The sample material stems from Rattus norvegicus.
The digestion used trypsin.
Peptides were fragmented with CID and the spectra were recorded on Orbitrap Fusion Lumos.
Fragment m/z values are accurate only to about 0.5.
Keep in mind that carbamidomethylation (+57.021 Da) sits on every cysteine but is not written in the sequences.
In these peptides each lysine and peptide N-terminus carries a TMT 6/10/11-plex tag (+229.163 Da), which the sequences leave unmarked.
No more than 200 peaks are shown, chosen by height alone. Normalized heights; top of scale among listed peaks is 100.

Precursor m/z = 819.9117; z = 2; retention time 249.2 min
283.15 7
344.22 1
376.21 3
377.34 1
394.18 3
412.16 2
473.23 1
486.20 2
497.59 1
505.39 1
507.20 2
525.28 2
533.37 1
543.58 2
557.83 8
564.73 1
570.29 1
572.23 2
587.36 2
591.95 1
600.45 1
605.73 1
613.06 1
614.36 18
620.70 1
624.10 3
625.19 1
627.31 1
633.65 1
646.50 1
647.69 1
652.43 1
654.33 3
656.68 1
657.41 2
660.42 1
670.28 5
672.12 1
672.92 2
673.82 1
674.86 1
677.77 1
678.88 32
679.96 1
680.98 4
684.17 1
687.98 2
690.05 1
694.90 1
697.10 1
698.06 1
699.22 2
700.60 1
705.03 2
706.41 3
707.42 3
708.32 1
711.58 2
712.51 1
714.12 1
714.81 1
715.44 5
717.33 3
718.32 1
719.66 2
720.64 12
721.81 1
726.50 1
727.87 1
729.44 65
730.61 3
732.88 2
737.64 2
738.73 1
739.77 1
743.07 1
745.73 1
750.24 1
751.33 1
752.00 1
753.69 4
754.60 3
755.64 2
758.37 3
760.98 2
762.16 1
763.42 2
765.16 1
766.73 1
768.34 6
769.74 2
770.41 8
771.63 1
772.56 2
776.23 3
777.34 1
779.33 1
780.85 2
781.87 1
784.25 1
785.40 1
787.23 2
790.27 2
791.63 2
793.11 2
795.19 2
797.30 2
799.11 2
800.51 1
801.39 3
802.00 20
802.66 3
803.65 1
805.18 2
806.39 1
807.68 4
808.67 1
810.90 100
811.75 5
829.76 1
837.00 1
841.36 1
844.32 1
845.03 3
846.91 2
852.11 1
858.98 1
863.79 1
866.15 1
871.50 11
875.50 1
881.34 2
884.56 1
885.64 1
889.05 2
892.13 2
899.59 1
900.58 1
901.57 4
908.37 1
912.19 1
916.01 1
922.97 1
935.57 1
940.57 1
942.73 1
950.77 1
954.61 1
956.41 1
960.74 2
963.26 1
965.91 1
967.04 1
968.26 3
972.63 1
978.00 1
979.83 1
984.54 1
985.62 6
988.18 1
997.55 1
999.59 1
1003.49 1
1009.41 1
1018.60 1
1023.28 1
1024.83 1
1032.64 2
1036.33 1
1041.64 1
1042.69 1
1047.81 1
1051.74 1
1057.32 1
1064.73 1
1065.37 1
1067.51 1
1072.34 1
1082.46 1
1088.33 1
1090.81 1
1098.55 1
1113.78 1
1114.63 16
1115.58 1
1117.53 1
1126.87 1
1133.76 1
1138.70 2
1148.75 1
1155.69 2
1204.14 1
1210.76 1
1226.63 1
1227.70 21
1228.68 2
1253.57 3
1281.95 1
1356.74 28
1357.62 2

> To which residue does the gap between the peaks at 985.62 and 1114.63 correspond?
The separation is 129.01, consistent with glutamate (E) at residue mass 129.04.

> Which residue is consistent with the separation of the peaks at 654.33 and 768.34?
Gap 114.01: asparagine (N), residue mass 114.04.

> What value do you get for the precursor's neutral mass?
Evaluating 2 × (m/z − 1.00728) gives 1637.809 Da.

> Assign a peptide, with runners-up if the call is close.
{"LDNWLNELETY": "99%"}

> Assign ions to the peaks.
- y2, 283.15
- y5, 654.33
- y6, 768.34
- b3, 572.23
- b4, 758.37
- b5, 871.50
- b6, 985.62
- b7, 1114.63
- b8, 1227.70
- b9, 1356.74
- y3-H2O, 394.18
- y4-H2O, 507.20
- precursor-H2O^2+, 810.90
- b7 isotope, 1115.58
- b8 isotope, 1228.68
- b9 isotope, 1357.62

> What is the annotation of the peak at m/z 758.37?
m/z 758.37 is due to b4, that is, the first 4 residues (LDNW), charge 1+.

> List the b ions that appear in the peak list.
b3, b4, b5, b6, b7, b8 and b9.

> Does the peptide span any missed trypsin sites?
Zero missed sites.

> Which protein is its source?
Ras-related protein Rab-18 (Rab18, Q5EB77), residues 99 to 109.